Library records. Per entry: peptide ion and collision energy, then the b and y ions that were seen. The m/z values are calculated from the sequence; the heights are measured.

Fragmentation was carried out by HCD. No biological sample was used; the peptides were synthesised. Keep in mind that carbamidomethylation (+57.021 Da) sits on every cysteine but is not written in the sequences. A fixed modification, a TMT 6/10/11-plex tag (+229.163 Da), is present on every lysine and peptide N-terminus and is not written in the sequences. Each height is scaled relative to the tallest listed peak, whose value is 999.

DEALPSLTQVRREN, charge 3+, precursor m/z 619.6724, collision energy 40
133.061;40 = y1|345.197;330 = b1|418.204;50 = y3|474.240;470 = b2|545.277;999 = b3|
574.306;40 = y4|600.328;100 = y10^2|658.361;929 = b4|692.389;50 = y12^2|755.414;30 = b5|
756.910;60 = y13^2|842.446;270 = b6|955.530;40 = b7|1199.649;40 = y10

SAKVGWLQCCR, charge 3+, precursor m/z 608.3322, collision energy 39
175.119;729 = y1|317.202;380 = b1|335.150;200 = y2|373.252;440 = b3^2|388.239;250 = b2|
422.786;310 = b4^2|451.297;719 = b5^2|495.180;190 = y3|544.337;999 = b6^2|600.879;559 = b7^2|
623.239;240 = y4|664.908;320 = b8^2|718.379;60 = y9^2|736.323;210 = y5|744.924;50 = b9^2|
753.897;100 = y10^2|824.939;140 = b10^2|844.566;20 = b4|901.587;50 = b5|922.402;90 = y6|
979.424;330 = y7|1078.492;140 = y8|1087.666;30 = b6|1200.750;20 = b7

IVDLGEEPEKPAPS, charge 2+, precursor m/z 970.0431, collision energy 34
203.103;330 = y2|274.140;20 = y3|343.254;689 = b1|371.193;90 = y4|442.323;330 = b2|
557.350;999 = b3|670.434;230 = b4|727.455;130 = b5|728.450;280 = y5|784.950;999 = b10^2|
833.477;180 = b11^2|856.498;260 = b6|857.493;80 = y6|868.995;649 = b12^2|917.522;40 = b13^2|
954.546;410 = y7|985.540;420 = b7|1082.593;20 = b8|1083.588;80 = y8|1211.636;140 = b9|
1212.631;60 = y9|1269.652;120 = y10|1382.736;140 = y11|1497.763;70 = y12|1568.894;40 = b10|
1596.832;70 = y13

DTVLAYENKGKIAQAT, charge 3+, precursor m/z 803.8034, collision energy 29
345.197;999 = b1|446.245;583 = b2|545.313;832 = b3|637.913;250 = y8^2|658.397;666 = b4|
694.935;666 = y9^2|729.434;583 = b5|746.924;416 = b9^2|759.456;166 = y10^2|775.435;83 = b10^2|
840.988;166 = y11^2|876.506;333 = y12^2|892.498;166 = b6|917.562;250 = y7|933.048;250 = y13^2|
954.064;83 = b11^2|982.583;83 = y14^2|1021.540;166 = b7|1033.107;333 = y15^2